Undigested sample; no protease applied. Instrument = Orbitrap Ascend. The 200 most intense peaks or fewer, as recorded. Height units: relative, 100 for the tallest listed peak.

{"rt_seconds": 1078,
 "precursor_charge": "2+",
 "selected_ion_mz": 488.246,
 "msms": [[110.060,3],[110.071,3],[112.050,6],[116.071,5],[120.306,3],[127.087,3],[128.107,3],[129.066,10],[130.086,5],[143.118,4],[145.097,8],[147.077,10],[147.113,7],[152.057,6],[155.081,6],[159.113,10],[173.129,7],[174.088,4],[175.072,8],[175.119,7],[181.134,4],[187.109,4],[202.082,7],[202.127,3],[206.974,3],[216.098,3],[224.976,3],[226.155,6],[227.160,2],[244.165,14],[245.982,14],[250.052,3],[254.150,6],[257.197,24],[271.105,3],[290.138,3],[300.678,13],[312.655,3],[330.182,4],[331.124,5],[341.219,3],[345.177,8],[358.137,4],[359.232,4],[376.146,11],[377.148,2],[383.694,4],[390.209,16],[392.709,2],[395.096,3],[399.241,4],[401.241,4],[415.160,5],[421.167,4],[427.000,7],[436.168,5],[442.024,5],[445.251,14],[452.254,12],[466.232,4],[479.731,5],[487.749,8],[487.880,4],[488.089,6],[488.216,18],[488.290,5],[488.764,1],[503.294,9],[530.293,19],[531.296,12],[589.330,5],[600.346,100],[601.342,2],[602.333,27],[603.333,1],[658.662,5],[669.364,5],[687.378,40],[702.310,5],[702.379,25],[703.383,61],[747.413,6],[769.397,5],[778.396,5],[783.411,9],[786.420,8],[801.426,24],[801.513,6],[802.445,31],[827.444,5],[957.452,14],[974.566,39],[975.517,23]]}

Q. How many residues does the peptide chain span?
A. Residues: 9.

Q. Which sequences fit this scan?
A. SSNSPISQR, very high, 99%

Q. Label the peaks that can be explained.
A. 175.12 is y1, 390.21 is y3, 503.29 is y4, 600.35 is y5, 300.68 is y5++, 687.38 is y6, 801.43 is y7, 175.07 is b2, 376.15 is b4, 669.36 is y6-H2O, 783.41 is y7-H2O, 271.11 is b3-H2O, 358.14 is b4-H2O, 147.08 is a2, 479.73 is parent-NH3++, 377.15 is b4 isotope

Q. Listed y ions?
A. y1, y3, y4, y5, y6 and y7.

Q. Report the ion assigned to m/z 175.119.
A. The ion y1 accounts for m/z 175.119: the last residue (R), charge 1+.